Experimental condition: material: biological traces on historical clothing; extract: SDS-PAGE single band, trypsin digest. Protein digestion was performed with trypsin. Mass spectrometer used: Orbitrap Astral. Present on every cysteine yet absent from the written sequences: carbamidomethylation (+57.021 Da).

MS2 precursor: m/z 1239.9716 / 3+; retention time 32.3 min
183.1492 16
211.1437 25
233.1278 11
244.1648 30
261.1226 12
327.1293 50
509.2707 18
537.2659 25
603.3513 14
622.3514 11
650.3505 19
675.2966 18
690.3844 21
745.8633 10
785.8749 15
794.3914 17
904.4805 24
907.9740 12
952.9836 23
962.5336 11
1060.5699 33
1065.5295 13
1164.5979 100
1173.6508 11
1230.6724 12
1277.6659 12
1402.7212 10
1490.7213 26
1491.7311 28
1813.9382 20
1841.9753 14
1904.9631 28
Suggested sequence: ITVNADHSLNVPDNPIIPYIEGDGIGVDVSPVM[Oxidation]IK (confidence 0.90)
Mods: oxidation on M33
Calculated mass: 3716.8971 Da
Error: -1.1 ppm
Share of listed intensity explained: 86%
Cleavages seen: 12 of 34
Measured neutral mass: 3716.893 Da
Fragment assignments: PI-CO internal 183.1492, PI internal 211.1437, PY-CO internal 233.1278, PY internal 261.1226, PDN internal 327.1293, PDNPI internal 537.2659, y5 603.3513, PDNPII internal 650.3505, PYIEGD internal 675.2966, y6 690.3844, b14++ 745.8633, b15-NH3++ 785.8749, b15++ 794.3914, y8 904.4805, y18++ 952.9836, y10 1060.5699, b10 1065.5295, b11 1164.5979, y11 1173.6508, y12 1230.6724, y24++ 1277.6659, y14 1402.7212, b14 1490.7213, b14 M+1 1491.7311, b17 1813.9382, y18 1904.9631